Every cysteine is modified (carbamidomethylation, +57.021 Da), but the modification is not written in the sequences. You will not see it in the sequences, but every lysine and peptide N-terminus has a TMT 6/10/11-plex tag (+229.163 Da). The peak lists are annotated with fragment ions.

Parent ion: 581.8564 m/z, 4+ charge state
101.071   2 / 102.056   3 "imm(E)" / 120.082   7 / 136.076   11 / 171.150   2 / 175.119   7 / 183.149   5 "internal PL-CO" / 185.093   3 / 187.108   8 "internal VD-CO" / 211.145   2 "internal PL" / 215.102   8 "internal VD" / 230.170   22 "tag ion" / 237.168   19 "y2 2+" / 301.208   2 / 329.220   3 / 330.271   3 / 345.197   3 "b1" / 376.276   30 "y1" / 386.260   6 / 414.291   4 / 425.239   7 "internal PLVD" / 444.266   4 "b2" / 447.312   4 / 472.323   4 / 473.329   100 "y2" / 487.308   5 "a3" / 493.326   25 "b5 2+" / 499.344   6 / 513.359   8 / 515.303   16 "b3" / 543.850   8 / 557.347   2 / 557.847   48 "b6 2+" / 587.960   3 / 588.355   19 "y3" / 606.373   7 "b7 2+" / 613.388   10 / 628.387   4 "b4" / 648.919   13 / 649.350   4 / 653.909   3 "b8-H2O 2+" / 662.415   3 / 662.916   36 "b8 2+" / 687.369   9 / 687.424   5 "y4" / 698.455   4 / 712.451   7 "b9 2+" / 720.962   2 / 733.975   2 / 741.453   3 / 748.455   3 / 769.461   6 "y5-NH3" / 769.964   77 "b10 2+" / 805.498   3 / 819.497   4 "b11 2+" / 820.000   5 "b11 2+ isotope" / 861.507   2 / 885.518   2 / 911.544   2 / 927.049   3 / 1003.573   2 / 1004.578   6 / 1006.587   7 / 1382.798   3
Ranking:
  DVAIKEPLVDVVDPK [99%]
Mass error: -0.3 ppm
Cleavages seen: 14 of 14
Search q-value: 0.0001
Neutral mass: 2323.396 Da

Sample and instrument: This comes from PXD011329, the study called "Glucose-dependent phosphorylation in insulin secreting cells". The sample was sourced from Rattus norvegicus. Peptides were produced with trypsin as the protease. Instrument used: LTQ Orbitrap Elite.